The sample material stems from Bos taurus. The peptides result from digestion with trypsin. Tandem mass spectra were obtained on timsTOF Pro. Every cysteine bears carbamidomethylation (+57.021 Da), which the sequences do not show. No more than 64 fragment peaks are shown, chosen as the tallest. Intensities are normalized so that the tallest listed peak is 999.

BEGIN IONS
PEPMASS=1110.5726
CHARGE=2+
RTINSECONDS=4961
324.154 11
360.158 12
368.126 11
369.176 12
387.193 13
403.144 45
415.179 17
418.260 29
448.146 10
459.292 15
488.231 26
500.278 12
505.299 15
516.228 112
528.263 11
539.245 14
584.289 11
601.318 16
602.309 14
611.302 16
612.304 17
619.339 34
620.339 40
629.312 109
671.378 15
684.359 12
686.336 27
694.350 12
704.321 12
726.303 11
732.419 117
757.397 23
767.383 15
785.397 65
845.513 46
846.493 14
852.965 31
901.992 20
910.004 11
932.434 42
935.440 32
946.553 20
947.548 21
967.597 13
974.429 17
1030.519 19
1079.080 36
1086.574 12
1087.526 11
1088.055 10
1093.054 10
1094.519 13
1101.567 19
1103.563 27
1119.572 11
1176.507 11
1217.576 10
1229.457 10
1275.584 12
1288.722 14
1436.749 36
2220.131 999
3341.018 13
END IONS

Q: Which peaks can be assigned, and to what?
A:
y4: 418.26
y5: 505.30
y6: 619.34
y7: 732.42
y8: 845.51
y9: 946.55
y12: 1288.72
y16(2+): 852.97
b4: 403.14
b5: 516.23
b6: 629.31
b7: 686.34
b8: 785.40
b9: 932.43
y6-17: 602.31
b6-18: 611.30
b8-18: 767.38
a5: 488.23
a6: 601.32
parent-18(2+): 1101.57
parent: 2220.13
y9 iso1: 947.55

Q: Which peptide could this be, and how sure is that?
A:
  GTDELLGVM[+15.9949]DQVTIINSTLGK [firm]